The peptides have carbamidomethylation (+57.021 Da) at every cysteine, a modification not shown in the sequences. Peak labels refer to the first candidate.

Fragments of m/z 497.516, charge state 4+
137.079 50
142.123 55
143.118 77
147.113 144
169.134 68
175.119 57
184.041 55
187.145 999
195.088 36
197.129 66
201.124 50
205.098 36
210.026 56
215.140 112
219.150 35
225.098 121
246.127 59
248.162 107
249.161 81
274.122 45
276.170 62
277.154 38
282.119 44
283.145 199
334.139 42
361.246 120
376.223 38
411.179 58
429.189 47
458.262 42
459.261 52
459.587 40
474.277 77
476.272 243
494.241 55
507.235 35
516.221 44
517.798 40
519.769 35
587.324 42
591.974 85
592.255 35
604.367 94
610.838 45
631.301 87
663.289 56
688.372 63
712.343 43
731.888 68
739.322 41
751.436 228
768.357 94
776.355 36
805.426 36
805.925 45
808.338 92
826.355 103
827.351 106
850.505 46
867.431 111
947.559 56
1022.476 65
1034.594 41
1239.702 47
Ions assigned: 147.113 [y1+] | 187.145 [a2+] | 195.088 [int. HG] | 197.129 [b2-H2O+] | 205.098 [int. GF] | 215.140 [b2+] | 225.098 [int. SH] | 248.162 [y2+] | 249.161 [int. LY-CO] | 276.170 [int. FK] | 277.154 [int. LY] | 282.119 [int. SHG] | 361.246 [y3+] | 376.223 [y6++] | 429.189 [int. FSHG] | 458.262 [y4-H2O+] | 474.277 [y8++] | 476.272 [y4+] | 517.798 [y9++] | 587.324 [int. PVFKD] | 604.367 [y5+] | 610.838 [y11-H2O++] | 688.372 [y12++] | 731.888 [y13++] | 751.436 [y6+] | 805.426 [y14++] | 805.925 [y14++ M+1] | 850.505 [y7+] | 947.559 [y8+] | 1022.476 [b9-H2O+] | 1034.594 [y9+]
Top hit: TLYFSHGFSPVFKDLTK
Assignment confidence: 99%
Modifications: none | Backbone bonds with an ion: 13 of 16 | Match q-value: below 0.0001 | Protein's organism: Gibberella zeae

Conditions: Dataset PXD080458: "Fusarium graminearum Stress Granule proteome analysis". Source organism: Fusarium graminearum. Recorded for this sample: extract: stress granule-enriched fraction. The protease used was trypsin. Mass spectrometer: Q Exactive.